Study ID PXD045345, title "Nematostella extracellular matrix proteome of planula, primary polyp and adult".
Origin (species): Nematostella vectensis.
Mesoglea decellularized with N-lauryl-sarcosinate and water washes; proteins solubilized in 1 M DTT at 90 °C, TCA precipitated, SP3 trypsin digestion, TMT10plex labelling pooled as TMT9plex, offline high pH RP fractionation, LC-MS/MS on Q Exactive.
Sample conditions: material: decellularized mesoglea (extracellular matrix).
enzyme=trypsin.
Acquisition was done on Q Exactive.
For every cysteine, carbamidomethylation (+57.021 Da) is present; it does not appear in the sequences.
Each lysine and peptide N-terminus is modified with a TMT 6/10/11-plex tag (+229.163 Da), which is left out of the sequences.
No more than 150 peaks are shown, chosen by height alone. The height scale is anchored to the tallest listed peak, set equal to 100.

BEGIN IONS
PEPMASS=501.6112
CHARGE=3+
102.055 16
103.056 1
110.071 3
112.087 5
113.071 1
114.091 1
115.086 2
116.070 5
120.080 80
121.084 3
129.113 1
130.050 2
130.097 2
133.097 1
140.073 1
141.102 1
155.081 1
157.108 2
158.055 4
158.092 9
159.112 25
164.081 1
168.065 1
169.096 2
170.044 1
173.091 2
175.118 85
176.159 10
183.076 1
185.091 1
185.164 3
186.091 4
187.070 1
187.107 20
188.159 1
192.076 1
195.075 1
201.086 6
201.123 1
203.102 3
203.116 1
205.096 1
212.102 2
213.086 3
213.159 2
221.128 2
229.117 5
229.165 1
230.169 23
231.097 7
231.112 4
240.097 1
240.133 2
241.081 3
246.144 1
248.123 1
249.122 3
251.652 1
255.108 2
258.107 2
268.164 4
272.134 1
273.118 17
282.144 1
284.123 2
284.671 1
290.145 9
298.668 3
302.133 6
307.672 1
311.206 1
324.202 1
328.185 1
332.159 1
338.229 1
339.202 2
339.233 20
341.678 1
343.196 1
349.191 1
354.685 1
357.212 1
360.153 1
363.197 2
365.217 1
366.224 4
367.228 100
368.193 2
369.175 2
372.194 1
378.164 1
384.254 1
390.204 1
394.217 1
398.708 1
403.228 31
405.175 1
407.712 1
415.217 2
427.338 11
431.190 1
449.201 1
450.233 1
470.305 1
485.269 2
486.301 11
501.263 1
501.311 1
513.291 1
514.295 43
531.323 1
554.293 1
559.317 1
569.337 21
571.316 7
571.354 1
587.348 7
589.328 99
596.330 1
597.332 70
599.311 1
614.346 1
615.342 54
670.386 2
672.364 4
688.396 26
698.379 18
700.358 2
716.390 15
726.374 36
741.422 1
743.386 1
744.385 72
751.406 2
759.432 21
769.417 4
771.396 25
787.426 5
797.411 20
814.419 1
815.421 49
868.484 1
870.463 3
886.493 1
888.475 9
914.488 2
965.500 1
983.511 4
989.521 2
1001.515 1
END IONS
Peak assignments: 175.12 = y1, 290.15 = y2, 403.23 = y3, 251.65 = y4++, 589.33 = y5, 688.40 = y6, 759.43 = y7, 888.48 = y8, 989.52 = y9, 367.23 = b1, 514.30 = b2, 615.34 = b3, 744.39 = b4, 815.42 = b5, 914.49 = b6, 1001.52 = b7, 157.11 = y1-H2O, 158.09 = y1-NH3, 272.13 = y2-H2O, 273.12 = y2-NH3, 485.27 = y4-NH3, 571.32 = y5-H2O, 670.39 = y6-H2O, 741.42 = y7-H2O, 870.46 = y8-H2O, 597.33 = b3-H2O, 726.37 = b4-H2O, 797.41 = b5-H2O, 983.51 = b7-H2O, 339.23 = a1, 486.30 = a2, 587.35 = a3, 716.39 = a4, 787.43 = a5, 886.49 = a6, 159.11 = internal-VS-CO, 169.10 = internal-VS-H2O, 173.09 = internal-EA-CO, 183.08 = internal-EA-H2O, 185.16 = internal-VL-CO, 187.11 = internal-VS, 201.09 = internal-EA, 201.12 = internal-LD-CO, 203.10 = internal-TE-CO, 213.09 = internal-TE-H2O, 213.16 = internal-VL, 221.13 = internal-FT-CO, 229.12 = internal-LD, 231.10 = internal-TE, 231.11 = internal-FT-H2O, 249.12 = internal-FT, 284.12 = internal-TEA-H2O, 302.13 = internal-TEA, 328.19 = internal-VLD, 357.21 = internal-AVSV, 360.15 = internal-FTE-H2O, 378.16 = internal-FTE, 415.22 = internal-SVLD, 449.20 = internal-FTEA, 102.06 = E immonium, 110.07 = H immonium, 112.09 = R-NH3 immonium, 120.08 = F immonium, 129.11 = R immonium, 230.17 = whole tag, 121.08 = F immonium iso1
Best candidate: HFTEAVSVLDR
Reliability: secure
Mods: only the fixed ones
Chemical formula: C64[13C]4H108N17[15N]O20
Calculated mass: 1501.8092 Da
Matched intensity: 85%
Observed mass: 1501.812 Da